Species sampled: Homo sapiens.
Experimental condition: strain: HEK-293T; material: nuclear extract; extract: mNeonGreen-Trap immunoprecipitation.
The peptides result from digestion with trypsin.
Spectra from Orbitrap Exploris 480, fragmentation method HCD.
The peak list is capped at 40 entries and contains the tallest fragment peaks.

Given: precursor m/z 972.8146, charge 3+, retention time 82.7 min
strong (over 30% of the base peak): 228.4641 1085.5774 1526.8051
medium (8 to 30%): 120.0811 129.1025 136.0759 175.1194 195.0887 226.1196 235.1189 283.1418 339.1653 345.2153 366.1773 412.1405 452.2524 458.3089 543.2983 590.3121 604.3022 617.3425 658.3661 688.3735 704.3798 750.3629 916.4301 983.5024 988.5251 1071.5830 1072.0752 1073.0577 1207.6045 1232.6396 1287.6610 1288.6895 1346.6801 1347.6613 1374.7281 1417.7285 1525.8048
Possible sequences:
1. GHNCPKPVLNFYEANFPANVMDVIAR (90%)
Modified residues: none | Molecular formula: C131H198N36O36S2 | Monoisotopic mass: 2915.4211 Da | Explained intensity: 49% | Cleavages seen: 11 of 25 | Order taken from the database: G1-H2, N3-C4, P5-F11, Y12-E13, A18-V20, M21-D22, V23-A25
Peak labels: imm F at 120.0811 | imm Y at 136.0759 | y1 at 175.1194 | b2 at 195.0887 | int PAN at 283.1418 | b4 at 412.1405 | y4 at 458.3089 | y10^2 at 543.2983 | b11^2 at 604.3022 | y6 at 704.3798 | b13^2 at 750.3629 | b16^2 at 916.4301 | y9 at 988.5251 | y10 at 1085.5774 | b11 at 1207.6045 | y11 at 1232.6396 | y12 at 1346.6801 | y13 at 1417.7285